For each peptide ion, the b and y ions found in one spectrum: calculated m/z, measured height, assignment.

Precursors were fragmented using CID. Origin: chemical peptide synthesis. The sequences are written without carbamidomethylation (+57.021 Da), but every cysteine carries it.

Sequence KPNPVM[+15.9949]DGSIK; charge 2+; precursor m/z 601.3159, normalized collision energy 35
(226.155 147) <b2>
(260.142 52) <y5++>
(260.197 52) <y2>
(340.198 49) <b3>
(342.181 50) <b6++>
(347.229 33) <y3>
(383.194 15) <y7++>
(404.250 661) <y4>
(428.205 4) <b8++>
(431.721 63) <y8++>
(471.721 65) <b9++>
(488.742 58) <y9++>
(519.277 73) <y5>
(528.263 122) <b10++>
(536.319 32) <b5>
(537.268 999) <y10++>
(666.313 70) <y6>
(683.354 67) <b6>
(765.381 30) <y7>
(798.381 897) <b7>
(855.403 4) <b8>
(862.434 818) <y8>
(942.435 153) <b9>
(976.477 278) <y9>
(1055.519 490) <b10>
(1073.530 313) <y10>

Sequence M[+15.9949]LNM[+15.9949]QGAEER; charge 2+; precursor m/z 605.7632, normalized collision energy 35
(175.119 42) <y1>
(261.127 276) <b2>
(304.162 383) <y2>
(375.170 142) <b3>
(418.682 24) <y7++>
(433.204 489) <y3>
(475.703 324) <y8++>
(504.241 186) <y4>
(522.205 228) <b4>
(532.245 43) <y9++>
(561.263 770) <y5>
(650.264 242) <b5>
(689.321 384) <y6>
(707.285 42) <b6>
(778.322 131) <b7>
(836.357 479) <y7>
(907.365 153) <b8>
(950.400 999) <y8>
(1036.407 99) <b9>
(1063.484 44) <y9>

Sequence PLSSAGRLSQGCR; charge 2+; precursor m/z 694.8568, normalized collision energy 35
(211.144 164) <b2>
(298.176 198) <b3>
(335.150 134) <y2>
(335.188 134) <b7++>
(385.208 100) <b4>
(392.171 296) <y3>
(435.246 11) <b9++>
(438.727 108) <y7++>
(456.245 73) <b5>
(467.238 165) <y8++>
(502.756 581) <y9++>
(513.267 99) <b6>
(520.230 371) <y4>
(527.786 82) <b11++>
(546.272 375) <y10++>
(589.788 762) <y11++>
(607.262 924) <y5>
(646.330 645) <y12++>
(669.368 999) <b7>
(720.346 963) <y6>
(782.452 402) <b8>
(869.484 854) <b9>
(876.447 50) <y7>
(933.468 118) <y8>
(997.543 554) <b10>
(1004.505 73) <y9>
(1054.564 263) <b11>
(1091.537 29) <y10>
(1178.569 71) <y11>
(1214.595 665) <b12>
(1291.654 6) <y12>

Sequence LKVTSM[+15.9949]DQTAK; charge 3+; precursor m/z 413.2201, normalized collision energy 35
(147.113 77) <y1>
(160.102 29) <y3++>
(171.131 12) <b3++>
(218.150 36) <y2>
(224.132 17) <y4++>
(242.186 175) <b2>
(265.171 33) <b5++>
(281.645 39) <y5++>
(319.198 143) <y3>
(338.689 148) <b6++>
(341.255 39) <b3>
(355.163 160) <y6++>
(396.202 223) <b7++>
(398.679 421) <y7++>
(442.302 126) <b4>
(447.256 109) <y4>
(449.203 140) <y8++>
(460.231 52) <b8++>
(498.737 566) <y9++>
(510.755 45) <b9++>
(529.334 94) <b5>
(546.274 123) <b10++>
(562.283 999) <y5>
(562.784 999) <y10++>
(676.370 23) <b6>
(709.319 39) <y6>
(791.397 14) <b7>
(796.351 57) <y7>
(897.398 6) <y8>
(919.455 6) <b8>
(996.467 1) <y9>

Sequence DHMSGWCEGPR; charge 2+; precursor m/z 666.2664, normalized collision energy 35
(253.093 438) <b2>
(329.193 122) <y3>
(384.134 351) <b3>
(402.677 2) <y6++>
(431.187 4) <y7++>
(458.236 55) <y4>
(471.166 94) <b4>
(474.703 5) <y8++>
(502.173 7) <b8++>
(528.187 53) <b5>
(540.224 24) <y9++>
(579.211 9) <b10++>
(608.753 413) <y10++>
(618.266 173) <y5>
(714.266 115) <b6>
(804.346 99) <y6>
(861.367 376) <y7>
(874.297 50) <b7>
(948.399 999) <y8>
(1003.340 117) <b8>
(1060.361 41) <b9>
(1079.440 782) <y9>
(1157.414 7) <b10>
(1216.499 4) <y10>

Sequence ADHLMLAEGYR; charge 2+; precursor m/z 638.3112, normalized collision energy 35
(187.071 4) <b2>
(298.145 25) <y5++>
(324.130 280) <b3>
(338.182 28) <y2>
(341.173 19) <b6++>
(395.204 217) <y3>
(420.208 29) <y7++>
(437.214 268) <b4>
(441.213 7) <b8++>
(524.246 245) <y4>
(545.279 969) <y9++>
(551.255 17) <b10++>
(568.255 248) <b5>
(595.283 441) <y5>
(602.793 84) <y10++>
(681.339 245) <b6>
(708.367 474) <y6>
(752.376 154) <b7>
(839.408 999) <y7>
(881.419 183) <b8>
(938.440 20) <b9>
(952.492 380) <y8>
(1089.551 11) <y9>
(1101.503 39) <b10>